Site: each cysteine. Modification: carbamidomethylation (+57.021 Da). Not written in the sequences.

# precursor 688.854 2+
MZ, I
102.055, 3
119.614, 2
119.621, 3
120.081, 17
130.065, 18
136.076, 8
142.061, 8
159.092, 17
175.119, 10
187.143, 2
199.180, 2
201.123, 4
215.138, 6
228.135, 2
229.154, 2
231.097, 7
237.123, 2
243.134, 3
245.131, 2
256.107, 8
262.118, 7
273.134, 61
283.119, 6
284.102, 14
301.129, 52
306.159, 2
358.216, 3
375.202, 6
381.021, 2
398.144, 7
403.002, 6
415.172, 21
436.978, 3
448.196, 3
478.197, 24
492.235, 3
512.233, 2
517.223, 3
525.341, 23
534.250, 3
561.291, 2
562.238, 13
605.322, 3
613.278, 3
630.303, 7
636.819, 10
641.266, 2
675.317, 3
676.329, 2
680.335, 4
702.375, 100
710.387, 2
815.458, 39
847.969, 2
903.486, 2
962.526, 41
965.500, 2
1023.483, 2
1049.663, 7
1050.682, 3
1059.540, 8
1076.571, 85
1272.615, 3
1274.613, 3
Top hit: NWNFLPLWMR
Match confidence: 99%
Modified residues: none; Precursor neutral mass: 1375.693 Da; Termini: one end was not made by the enzyme; Order not shown by the fragments: N1-W2
Labelled peaks:
175.119	y1
306.159	y2
492.235	y3
605.322	y4
702.375	y5
815.458	y6
962.526	y7
1076.571	y8
301.129	b2
415.172	b3
562.238	b4
675.317	b5
1059.540	y8-NH3
283.119	b2-H2O
284.102	b2-NH3
398.144	b3-NH3
273.134	a2
680.335	precursor-NH3++
262.118	int NF
375.202	int NFL
448.196	int WNF
120.081	immonium F
159.092	immonium W

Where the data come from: The sample is from Homo sapiens. The sample: material: tracheal aspirate; clinical group: intubated premature infant with lung injury. The digest was prepared with trypsin. Data were collected with HCD fragmentation on Q Exactive.